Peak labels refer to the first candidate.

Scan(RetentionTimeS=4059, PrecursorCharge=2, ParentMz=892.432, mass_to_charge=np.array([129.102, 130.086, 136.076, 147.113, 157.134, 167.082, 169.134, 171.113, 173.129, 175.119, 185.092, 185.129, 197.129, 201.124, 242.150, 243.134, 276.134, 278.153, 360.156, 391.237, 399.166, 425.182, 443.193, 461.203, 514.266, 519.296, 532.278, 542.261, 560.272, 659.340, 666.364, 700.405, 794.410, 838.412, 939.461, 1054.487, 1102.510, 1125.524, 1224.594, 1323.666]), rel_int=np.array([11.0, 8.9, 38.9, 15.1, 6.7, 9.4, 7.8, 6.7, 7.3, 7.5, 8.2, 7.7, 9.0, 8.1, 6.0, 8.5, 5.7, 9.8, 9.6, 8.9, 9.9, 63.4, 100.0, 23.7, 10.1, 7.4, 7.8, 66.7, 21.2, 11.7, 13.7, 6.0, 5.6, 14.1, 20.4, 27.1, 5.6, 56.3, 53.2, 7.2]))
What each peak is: 147.113 (y1), 278.153 (y2), 391.237 (y3), 519.296 (y4), 666.364 (y5), 838.412 (y7), 939.461 (y8), 1054.487 (y9), 1125.524 (y10), 1224.594 (y11), 1323.666 (y12), 360.156 (b3), 461.203 (b4), 560.272 (b5), 659.340 (b6), 129.102 (y1-H2O), 130.086 (y1-NH3), 443.193 (b4-H2O), 542.261 (b5-H2O), 532.278 (a5), 171.113 (internal-VA), 173.129 (internal-TV-CO), 201.124 (internal-TV), 242.150 (internal-QL), 276.134 (internal-FQ)
Proposed peptides:
1) (-17.03)-QFTTVVADTGDFQLMK [0.99]
PTMs: cyclisation to pyroglutamate on the N-terminus
Molecular formula: C80H122N18O26S
Monoisotopic mass: 1782.8498 Da
Share of listed intensity explained: 72%
Backbone bonds with an ion: 12 of 15
Source protein: Transaldolase (tal, Q0K979)
Residues: 9-24
Organism: Cupriavidus necator
Order taken from the database: Q1-T3, G10-D11

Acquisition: The sample originates from Cupriavidus necator H16. Sample details: strain: H16 (DSM 428); genome: GCA_000009285.2; material: whole cells; setting: chemostat steady state; medium: minimal medium, ammonium limitation (fructose carbon source); dilution rate: 0.20 per hour. Digest: trypsin. Instrument: Q Exactive HF; fragmentation: HCD.